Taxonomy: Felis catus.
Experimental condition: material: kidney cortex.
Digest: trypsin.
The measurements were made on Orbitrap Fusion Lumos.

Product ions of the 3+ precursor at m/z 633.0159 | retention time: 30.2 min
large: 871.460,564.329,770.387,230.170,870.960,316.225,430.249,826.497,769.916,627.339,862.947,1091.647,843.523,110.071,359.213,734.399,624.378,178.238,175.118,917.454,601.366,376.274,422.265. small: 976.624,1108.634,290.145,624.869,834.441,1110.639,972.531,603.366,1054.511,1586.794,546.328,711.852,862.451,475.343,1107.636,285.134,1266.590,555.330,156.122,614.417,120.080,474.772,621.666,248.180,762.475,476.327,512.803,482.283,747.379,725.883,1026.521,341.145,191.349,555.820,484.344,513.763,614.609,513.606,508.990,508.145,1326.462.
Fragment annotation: 376.274 = y1 +K[+229.1629], 475.343 = y2 +V, 316.225 = y3(2+) +R, 843.523 = y5 +PD, 422.265 = y5(2+), 564.329 = y7(2+) +FH, 734.399 = y10(2+) +PQD, 769.916 = y11(2+) +A, 359.213 = b1 +[+229.1629]-E, 430.249 = b2 +A, 770.387 = b5 +PQD, 917.454 = b6 +F, 1054.511 = b7 +H, 1266.590 = b9 +PD, 711.852 = b10(2+) +R, 614.417 = y3-NH3, 826.497 = y5-NH3, 482.283 = y6-NH3(2+), 555.820 = y7-NH3(2+), 725.883 = y10-NH3(2+), 1026.521 = a7, 627.339 = p-NH3(3+), 285.134 = int FH, 341.145 = int PQD, 110.071 = immonium H, 120.080 = immonium F, 230.170 = intact tag
Candidates:
#1 [+229.1629]-EAPQDFHPDRVK[+229.1629] (99%)
Modified residues: a TMT 6/10/11-plex tag on the N-terminus and a TMT 6/10/11-plex tag on K12
Formula: C79[13C]8H135N21[15N]2O24
Calculated mass: 1896.0259 Da
Precursor mass error: -0.0 ppm
Bond coverage: 8 of 11
Protein match: Calponin-homology (CH) domain-containing protein (FLNA, A0ABI7VSR4)
Precursor neutral mass: 1896.026 Da